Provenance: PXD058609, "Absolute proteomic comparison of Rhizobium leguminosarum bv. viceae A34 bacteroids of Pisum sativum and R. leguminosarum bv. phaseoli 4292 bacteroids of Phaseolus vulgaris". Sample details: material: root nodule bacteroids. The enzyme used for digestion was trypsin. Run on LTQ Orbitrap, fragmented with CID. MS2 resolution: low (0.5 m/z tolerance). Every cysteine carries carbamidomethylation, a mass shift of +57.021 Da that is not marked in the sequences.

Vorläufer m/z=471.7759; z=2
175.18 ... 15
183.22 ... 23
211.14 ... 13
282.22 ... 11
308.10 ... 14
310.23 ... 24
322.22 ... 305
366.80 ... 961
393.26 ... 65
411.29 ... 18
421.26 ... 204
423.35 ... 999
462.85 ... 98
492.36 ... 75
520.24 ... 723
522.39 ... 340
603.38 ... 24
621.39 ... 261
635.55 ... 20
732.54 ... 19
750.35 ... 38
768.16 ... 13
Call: (pyro)-QVPIVTFR (confident, 99%)
Theoretical neutral mass: 941.5335 Da
Intensity explained: 97%
Bond coverage: 5 of 7
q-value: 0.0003
Source protein: Glutathione-dependent peroxiredoxin (GGE66_006469, A0A7W9ZZ10)
Protein positions: 6-13
Taxon: Rhizobium leguminosarum
Neutral mass: 941.537 Da
What each peak is: y3 at 423.35, y6^2+ at 366.80, b5 at 520.24, y4 at 522.39, y2 at 322.22, b6 at 621.39, b4 at 421.26, prec-18^2+ at 462.85, a5 at 492.36, a4 at 393.26, b7-18 at 750.35, b6-18 at 603.38, a2 at 183.22, y1 at 175.18, b2 at 211.14